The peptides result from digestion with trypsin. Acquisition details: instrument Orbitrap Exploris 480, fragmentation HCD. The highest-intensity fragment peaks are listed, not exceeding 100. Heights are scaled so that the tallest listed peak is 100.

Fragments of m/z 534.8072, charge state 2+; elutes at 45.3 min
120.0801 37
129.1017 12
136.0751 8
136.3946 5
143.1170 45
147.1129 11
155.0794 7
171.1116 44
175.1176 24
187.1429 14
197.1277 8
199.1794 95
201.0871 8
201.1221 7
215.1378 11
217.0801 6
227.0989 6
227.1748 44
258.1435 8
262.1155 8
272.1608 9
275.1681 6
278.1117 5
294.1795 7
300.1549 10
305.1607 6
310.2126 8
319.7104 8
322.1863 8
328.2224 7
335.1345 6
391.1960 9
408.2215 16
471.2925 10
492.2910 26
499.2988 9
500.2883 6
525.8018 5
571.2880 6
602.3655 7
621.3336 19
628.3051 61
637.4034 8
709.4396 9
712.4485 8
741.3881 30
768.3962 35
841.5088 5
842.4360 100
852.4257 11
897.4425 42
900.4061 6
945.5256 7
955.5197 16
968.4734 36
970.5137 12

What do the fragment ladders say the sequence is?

For the precursor at m/z 534.8072 in charge state 2+, the neutral mass is 1067.600 Da.

y series, reading in from the C-terminus, initial value water plus a proton (19.018):
y1 147.1129: +128.0951 = K
y2 294.1795: +147.0666 = F
y3 408.2215: +114.0420 = N
y4 571.2880: +163.0665 = Y
y5 628.3051: +57.0171 = G
y6 741.3881: +113.0830 = L/I
y7 842.4360: +101.0479 = T
y8 955.5197: +113.0837 = L/I
From the last y ion up to MH+: 113.09 = L/I

Series: b; read from: N-terminus; start: a proton (1.007):
b2 227.1748: +226.1675 = maybe L/I + L/I
b3 328.2224: +101.0476 = T

The peptide comes out as ILTLGYNFK, calculated mass 1067.602 Da. The mass differences alone cannot distinguish L from I.

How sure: 0.99
Labelled peaks:
120.08,Imm-F
129.10,y1-H2O
136.08,Imm-Y
143.12,int. LG-CO
147.11,y1
171.11,int. LG
187.14,int. LT-CO
197.13,int. LT-H2O
199.18,a2
215.14,int. LT
227.17,b2
262.12,int. NF
272.16,int. TLG
278.11,int. YN
294.18,y2
310.21,b3-H2O
328.22,b3
335.13,int. GYN
391.20,y3-NH3
408.22,y3
525.80,prec-H2O²⁺
571.29,y4
628.31,y5
741.39,y6
842.44,y7
955.52,y8